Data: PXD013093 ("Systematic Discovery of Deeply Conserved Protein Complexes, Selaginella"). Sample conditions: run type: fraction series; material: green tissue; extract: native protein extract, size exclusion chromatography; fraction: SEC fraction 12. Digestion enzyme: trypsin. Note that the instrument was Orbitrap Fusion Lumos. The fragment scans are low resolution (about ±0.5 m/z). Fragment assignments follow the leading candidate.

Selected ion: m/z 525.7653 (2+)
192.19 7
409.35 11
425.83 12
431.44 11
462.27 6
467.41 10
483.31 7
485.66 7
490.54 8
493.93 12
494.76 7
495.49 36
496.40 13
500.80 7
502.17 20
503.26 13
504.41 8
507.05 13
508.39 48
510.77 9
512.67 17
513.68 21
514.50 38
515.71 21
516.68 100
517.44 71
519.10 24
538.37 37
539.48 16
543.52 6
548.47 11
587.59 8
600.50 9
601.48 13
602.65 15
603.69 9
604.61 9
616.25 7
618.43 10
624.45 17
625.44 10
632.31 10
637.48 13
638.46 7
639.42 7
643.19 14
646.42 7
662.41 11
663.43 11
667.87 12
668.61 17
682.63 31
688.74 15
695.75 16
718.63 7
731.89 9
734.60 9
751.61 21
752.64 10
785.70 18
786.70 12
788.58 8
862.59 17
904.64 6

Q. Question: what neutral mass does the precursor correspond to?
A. The calculation (m/z − 1.00728) × 2 returns 1049.516 Da.

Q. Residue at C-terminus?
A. Arginine, written R.

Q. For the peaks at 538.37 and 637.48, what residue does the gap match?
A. Gap: 99.11 | Match: valine (V) | Residue mass: 99.07

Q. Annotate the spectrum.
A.
409.35: y_3
538.37: y_4
637.48: y_5
751.61: y_6
425.83: y_7(2+)
904.64: y_8-NH3
495.49: b_5-H2O
624.45: b_6-H2O
516.68: prec-H2O(2+)
539.48: y_4 M+1
638.46: y_5 M+1
752.64: y_6 M+1

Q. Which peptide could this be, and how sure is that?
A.
#1 EAVNVESFR - 98%

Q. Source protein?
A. Protein kinase domain-containing protein (SELMODRAFT_165641, D8QVR4), residues 242 to 250; the same sequence is also encoded elsewhere (other genes: 1).

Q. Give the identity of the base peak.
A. The peak at m/z 516.68 is prec-H2O(2+): the whole peptide after loss of water.

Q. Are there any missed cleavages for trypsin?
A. Zero missed sites.

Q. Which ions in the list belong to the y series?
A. y3, y4, y5, y6 and y7.